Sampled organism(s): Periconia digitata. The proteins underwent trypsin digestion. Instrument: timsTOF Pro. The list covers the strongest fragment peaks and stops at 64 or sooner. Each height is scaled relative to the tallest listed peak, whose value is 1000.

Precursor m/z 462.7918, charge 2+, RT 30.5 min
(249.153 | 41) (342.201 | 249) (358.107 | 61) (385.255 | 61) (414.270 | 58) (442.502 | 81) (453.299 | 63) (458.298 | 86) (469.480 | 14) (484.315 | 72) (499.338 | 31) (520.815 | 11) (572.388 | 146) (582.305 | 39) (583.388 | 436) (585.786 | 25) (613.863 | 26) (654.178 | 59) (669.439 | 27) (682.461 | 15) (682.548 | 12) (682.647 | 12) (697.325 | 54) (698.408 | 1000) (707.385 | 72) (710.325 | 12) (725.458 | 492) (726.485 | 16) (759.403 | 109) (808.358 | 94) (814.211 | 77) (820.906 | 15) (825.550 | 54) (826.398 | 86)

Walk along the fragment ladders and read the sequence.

A neutral mass of 923.569 Da follows from the precursor at m/z 462.7918 with charge 2+.

y ions in order from the C-terminus, measured from water plus a proton (19.018):
y? 385.255: +366.237 = a gap that this step does not resolve
y? 484.315: +99.060 = V
y? 583.388: +99.073 = V
y? 698.408: +115.020 = D
Step from the last y ion to MH+: 226.17 = perhaps L/I + L/I

So far the sequence reads [gap 226.17]DVV[gap 366.237], with masses in place of the unread parts.

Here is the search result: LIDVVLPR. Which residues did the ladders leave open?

LI weighs 226.168, for the gap of 226.17.
LPR weighs 366.238, for the gap of 366.237.
Peptide mass: 923.580 Da (calculated).

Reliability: 0.99
Marked peaks:
342.20,b_3
385.26,y_3
484.32,y_4
583.39,y_5
698.41,y_6